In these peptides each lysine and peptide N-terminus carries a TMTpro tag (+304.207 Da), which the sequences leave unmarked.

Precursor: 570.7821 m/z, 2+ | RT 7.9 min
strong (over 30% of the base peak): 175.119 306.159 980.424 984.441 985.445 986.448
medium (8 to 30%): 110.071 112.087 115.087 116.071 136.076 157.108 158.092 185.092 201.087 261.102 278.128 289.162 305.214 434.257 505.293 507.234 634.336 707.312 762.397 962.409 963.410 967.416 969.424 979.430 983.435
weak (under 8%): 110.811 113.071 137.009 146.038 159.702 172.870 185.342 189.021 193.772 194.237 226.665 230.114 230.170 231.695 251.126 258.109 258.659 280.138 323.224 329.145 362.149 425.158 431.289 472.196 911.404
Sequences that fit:
  EAEQTCR (98%)
Calculated monoisotopic mass: 1139.5566 Da; Mass error: -6.1 ppm; Matched intensity: 38%; Backbone bonds with an ion: 6 of 6; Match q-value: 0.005; Species: Homo sapiens; Neutral mass: 1139.550 Da; Order taken from the database: none
Identified fragments: Imm-R-NH3 112.087, y1-H2O 157.108, y1-NH3 158.092, y1 175.119, y2-NH3 261.102, y2 278.128, tag ion 305.214, internal AEQ 329.145, y3-NH3 362.149, b1 434.257, b2 505.293, y4 507.234, b3 634.336, y6 707.312, b4 762.397

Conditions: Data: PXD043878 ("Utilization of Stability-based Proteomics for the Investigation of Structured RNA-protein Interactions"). Sample: Homo sapiens. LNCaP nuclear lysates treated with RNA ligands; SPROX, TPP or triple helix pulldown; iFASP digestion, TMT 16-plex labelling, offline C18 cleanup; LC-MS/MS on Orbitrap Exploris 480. Sample conditions: strain: LNCaP; material: nuclear lysate. The enzyme used for digestion was trypsin. The peptide ions were fragmented by HCD; the mass spectrometer was Orbitrap Exploris 480.